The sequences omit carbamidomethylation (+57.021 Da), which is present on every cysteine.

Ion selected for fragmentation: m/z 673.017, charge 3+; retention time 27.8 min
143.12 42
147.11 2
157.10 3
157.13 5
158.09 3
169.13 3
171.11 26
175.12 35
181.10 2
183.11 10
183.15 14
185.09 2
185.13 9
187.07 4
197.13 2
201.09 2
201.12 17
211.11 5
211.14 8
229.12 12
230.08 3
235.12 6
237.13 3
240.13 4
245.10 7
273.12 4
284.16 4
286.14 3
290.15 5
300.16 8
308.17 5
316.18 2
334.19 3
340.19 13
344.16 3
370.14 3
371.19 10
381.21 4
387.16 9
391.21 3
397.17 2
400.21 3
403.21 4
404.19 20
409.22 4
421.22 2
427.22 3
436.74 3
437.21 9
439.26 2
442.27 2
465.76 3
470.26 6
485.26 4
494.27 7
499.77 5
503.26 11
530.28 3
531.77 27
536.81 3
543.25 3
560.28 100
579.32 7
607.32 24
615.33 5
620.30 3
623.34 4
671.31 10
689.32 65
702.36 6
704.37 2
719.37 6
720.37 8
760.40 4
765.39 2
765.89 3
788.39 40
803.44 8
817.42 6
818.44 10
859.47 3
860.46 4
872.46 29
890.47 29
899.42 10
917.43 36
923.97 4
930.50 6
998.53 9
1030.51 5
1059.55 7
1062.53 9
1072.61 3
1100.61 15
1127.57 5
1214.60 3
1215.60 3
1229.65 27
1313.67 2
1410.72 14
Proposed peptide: AVEAVHPVSPIEVEGVNDR [very high]
Modified residues: none
Formula: C87H141N25O30
Calculated monoisotopic mass: 2016.0276 Da
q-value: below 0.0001
Organism: Aliivibrio salmonicida
Measured neutral mass: 2016.029 Da
Order not fixed by the main ion series: A1-V2
Explained peaks: 143.12 a2, 157.10 internal-GV, 158.09 y1-NH3, 169.13 internal-PV-CO, 171.11 b2, 175.12 y1, 183.15 internal-PI-CO, 185.09 internal-SP, 187.07 internal-EG, 197.13 internal-PV, 201.09 internal-EA, 201.12 internal-VE-CO, 211.11 internal-VE-H2O, 211.14 internal-PI, 229.12 internal-VE, 230.08 internal-ND, 235.12 internal-HP, 237.13 internal-VH, 273.12 y2-NH3, 284.16 internal-PVS, 286.14 internal-VEG, 290.15 y2, 300.16 b3, 308.17 internal-AVH, 334.19 internal-VHP, 340.19 internal-PIE, 371.19 b4, 381.21 internal-PVSP, 387.16 y3-NH3, 404.19 y3, 421.22 internal-HPVS, 427.22 internal-SPIE, 436.74 b9-H2O++, 437.21 internal-EAVH, 439.26 internal-PIEV, 442.27 a5, 470.26 b5, 485.26 b10-H2O++, 494.27 b10++, 503.26 y4, 543.25 y5-NH3, 560.28 y5, 579.32 a6, 607.32 b6, 615.33 b12++, 623.34 internal-PVSPIE, 671.31 y6-H2O, 689.32 y6, 704.37 b7, 765.39 y14-H2O++, 765.89 y14-H2O++ M+1, 788.39 y7, 803.44 b8, 872.46 b9-H2O, 890.47 b9, 899.42 y8-H2O, 917.43 y8, 923.97 y17++, 1030.51 y9, 1072.61 a11, 1100.61 b11, 1127.57 y10, 1214.60 y11, 1215.60 y11 M+1, 1229.65 b12, 1313.67 y12, 1410.72 y13

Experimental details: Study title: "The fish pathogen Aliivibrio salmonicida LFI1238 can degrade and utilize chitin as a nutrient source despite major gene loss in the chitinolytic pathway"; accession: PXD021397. Source species: Aliivibrio salmonicida LFI1238. The sample: strain: LFI1238; medium: minimal medium with 1% beta-chitin as sole carbon source; time: mid-exponential phase. The protein sample was treated with trypsin for digestion. Precursors were fragmented using HCD; instrument: Q Exactive.